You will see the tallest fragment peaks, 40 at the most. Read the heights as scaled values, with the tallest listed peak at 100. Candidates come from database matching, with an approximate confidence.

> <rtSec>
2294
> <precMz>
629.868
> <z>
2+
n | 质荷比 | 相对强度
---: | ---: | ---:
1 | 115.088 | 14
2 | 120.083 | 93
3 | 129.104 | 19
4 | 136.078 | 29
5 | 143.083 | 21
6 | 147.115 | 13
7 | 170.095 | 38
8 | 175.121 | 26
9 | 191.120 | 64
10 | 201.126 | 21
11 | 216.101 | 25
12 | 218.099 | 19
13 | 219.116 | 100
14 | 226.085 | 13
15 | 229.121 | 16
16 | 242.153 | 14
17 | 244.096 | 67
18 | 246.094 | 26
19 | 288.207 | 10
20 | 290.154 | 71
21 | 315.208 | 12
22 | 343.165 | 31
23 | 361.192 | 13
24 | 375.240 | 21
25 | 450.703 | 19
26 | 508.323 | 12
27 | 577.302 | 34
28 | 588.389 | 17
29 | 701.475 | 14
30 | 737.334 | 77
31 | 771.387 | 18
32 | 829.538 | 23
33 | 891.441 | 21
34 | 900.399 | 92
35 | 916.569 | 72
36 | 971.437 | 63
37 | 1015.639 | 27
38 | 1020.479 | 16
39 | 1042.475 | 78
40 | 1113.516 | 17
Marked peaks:
y1 175.121
y5 588.389
y6 701.475
y8 829.538
y9 916.569
y10 1015.639
y10^2+ 508.323
b2 244.096
b3 343.165
b2-18 226.085
a2 216.101
int GAI 242.153
Proposed sequence: NEVSGAIATLKR, 98%
PTMs: none; Elemental formula: C53H95N17O18; Intensity explained: 25%; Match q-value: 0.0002; From protein: Serine--tRNA ligase (serS, A0AAW8RA39); Observed mass: 1257.721 Da
Probable second peptide in the scan: FAAAYC[Carbamidomethyl]SDLSR (2+, m/z 630.80): b2 219.116, b3 290.154, b4 361.192, y3 375.240, y5 577.302, y6 737.334, y7 900.399, y8 971.437, y9 1042.475, y10 1113.516

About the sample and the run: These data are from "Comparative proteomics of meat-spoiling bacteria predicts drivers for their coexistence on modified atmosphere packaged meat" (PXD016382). Recorded for this sample: material: bacterial cells; medium: meat simulation medium; time: exponential growth phase. Enzymatic digestion was performed using trypsin. MS instrument: Q Exactive HF-X | fragmentation: HCD.